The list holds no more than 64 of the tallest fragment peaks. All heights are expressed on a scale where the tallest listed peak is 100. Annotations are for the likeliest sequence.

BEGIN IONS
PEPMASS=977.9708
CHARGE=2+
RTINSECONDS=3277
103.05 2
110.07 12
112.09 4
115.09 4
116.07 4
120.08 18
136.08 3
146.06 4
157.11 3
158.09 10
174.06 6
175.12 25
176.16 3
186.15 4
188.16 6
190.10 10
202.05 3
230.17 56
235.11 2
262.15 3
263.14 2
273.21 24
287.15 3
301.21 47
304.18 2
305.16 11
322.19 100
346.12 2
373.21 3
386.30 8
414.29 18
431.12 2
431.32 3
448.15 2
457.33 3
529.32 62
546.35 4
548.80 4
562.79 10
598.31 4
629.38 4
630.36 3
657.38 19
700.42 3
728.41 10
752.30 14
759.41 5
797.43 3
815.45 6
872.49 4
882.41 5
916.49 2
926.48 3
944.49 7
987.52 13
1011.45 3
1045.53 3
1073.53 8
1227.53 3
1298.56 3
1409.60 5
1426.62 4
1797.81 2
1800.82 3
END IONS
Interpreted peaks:
| m/z | ion |
|---|---|
| 112.09 | immonium R-NH3 |
| 120.08 | immonium F |
| 157.11 | y_1-H2O |
| 158.09 | y_1-NH3 |
| 175.12 | y_1 |
| 230.17 | whole tag |
| 273.21 | a_1 |
| 301.21 | b_1 |
| 304.18 | y_2-H2O |
| 305.16 | y_2-NH3 |
| 322.19 | y_2 |
| 346.12 | internal-SEE |
| 386.30 | a_2 |
| 414.29 | b_2 |
| 448.15 | internal-W[Dioxidation]ND |
| 529.32 | b_3 |
| 629.38 | a_4 |
| 657.38 | b_4 |
| 700.42 | a_5 |
| 728.41 | b_5 |
| 752.30 | y_5-NH3 |
| 797.43 | b_6-H2O |
| 815.45 | b_6 |
| 882.41 | y_6 |
| 916.49 | a_7 |
| 926.48 | b_7-H2O |
| 944.49 | b_7 |
| 1011.45 | y_7 |
| 1045.53 | a_8 |
| 1073.53 | b_8 |
| 1227.53 | y_9 |
| 1298.56 | y_10 |
| 1409.60 | y_11-NH3 |
| 1426.62 | y_11 |
Match: [TMT6plex]-ALDQASEEIW[Dioxidation]NDFR (strong)
PTMs: a TMT 6/10/11-plex tag on the N-terminus and dioxidation on W10; Chemical formula: C82[13C]4H128N21[15N]O30; Share of listed intensity explained: 79%; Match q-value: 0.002; From protein: Methionine aminopeptidase 2 (Metap2, O08663); Position in protein: 157-170; Order not fixed by the main ion series: I9-D12

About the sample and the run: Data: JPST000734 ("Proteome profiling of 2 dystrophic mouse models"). Sample species: Mus musculus. Digest: trypsin. MS2 spectra: HCD, acquired on Q Exactive.